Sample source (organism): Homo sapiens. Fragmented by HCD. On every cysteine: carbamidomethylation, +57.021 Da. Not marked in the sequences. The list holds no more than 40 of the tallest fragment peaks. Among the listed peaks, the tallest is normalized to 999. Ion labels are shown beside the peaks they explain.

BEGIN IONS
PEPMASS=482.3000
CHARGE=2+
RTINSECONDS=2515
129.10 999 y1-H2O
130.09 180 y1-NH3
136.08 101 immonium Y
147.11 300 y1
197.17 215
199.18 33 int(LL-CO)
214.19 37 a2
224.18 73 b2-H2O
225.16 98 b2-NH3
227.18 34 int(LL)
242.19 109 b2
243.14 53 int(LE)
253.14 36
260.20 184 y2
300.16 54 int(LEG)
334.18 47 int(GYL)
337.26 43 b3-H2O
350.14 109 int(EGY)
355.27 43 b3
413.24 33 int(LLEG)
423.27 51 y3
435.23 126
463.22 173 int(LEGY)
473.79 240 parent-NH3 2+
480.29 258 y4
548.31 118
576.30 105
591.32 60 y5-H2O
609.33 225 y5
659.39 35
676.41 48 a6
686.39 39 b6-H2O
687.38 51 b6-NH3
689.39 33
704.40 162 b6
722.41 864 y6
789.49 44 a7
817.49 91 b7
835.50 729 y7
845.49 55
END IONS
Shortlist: {"KLLEGYLK": "99%"}
Chemical formula: C46H78N10O12
Monoisotopic mass: 962.5801 Da
Precursor mass error: +5.6 ppm
Taxon: Homo sapiens
Observed mass: 962.585 Da
Residues the ladder does not order: none